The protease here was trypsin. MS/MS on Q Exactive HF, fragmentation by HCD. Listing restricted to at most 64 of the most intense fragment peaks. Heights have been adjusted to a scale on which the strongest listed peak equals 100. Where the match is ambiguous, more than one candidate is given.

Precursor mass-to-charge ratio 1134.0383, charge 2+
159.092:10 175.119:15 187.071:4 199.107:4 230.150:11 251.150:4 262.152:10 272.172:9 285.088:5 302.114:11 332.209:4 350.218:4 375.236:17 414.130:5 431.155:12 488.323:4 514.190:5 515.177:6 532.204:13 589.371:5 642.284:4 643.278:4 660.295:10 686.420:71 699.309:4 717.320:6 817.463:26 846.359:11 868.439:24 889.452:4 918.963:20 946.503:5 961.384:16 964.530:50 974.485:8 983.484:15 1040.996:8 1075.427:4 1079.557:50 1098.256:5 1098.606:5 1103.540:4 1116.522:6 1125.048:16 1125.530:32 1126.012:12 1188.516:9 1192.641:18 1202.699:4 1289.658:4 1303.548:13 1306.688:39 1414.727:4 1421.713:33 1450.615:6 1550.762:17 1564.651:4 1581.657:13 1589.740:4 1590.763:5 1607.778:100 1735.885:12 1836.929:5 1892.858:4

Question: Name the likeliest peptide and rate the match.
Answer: WDETKGEDNIDFMPTILSR (confidence 0.99)

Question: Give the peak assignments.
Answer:
* 159.092 = immonium W
* 175.119 = y1
* 187.071 = internal GE
* 199.107 = internal PT
* 230.150 = internal TK
* 262.152 = y2
* 302.114 = b2
* 375.236 = y3
* 431.155 = b3
* 488.323 = y4
* 514.190 = b4-H2O
* 532.204 = b4
* 589.371 = y5
* 642.284 = b5-H2O
* 643.278 = b5-NH3
* 660.295 = b5
* 686.420 = y6
* 699.309 = b6-H2O
* 717.320 = b6
* 817.463 = y7
* 846.359 = b7
* 868.439 = y15++
* 918.963 = y16++
* 961.384 = b8
* 964.530 = y8
* 974.485 = y17-H2O++
* 983.484 = y17++
* 1040.996 = y18++
* 1075.427 = b9
* 1079.557 = y9
* 1125.048 = parent-H2O++
* 1125.530 = parent-NH3++
* 1188.516 = b10
* 1192.641 = y10
* 1289.658 = y11-NH3
* 1303.548 = b11
* 1306.688 = y11
* 1421.713 = y12
* 1450.615 = b12
* 1550.762 = y13
* 1581.657 = b13
* 1590.763 = y14-NH3
* 1607.778 = y14
* 1735.885 = y15
* 1836.929 = y16
* 1892.858 = b16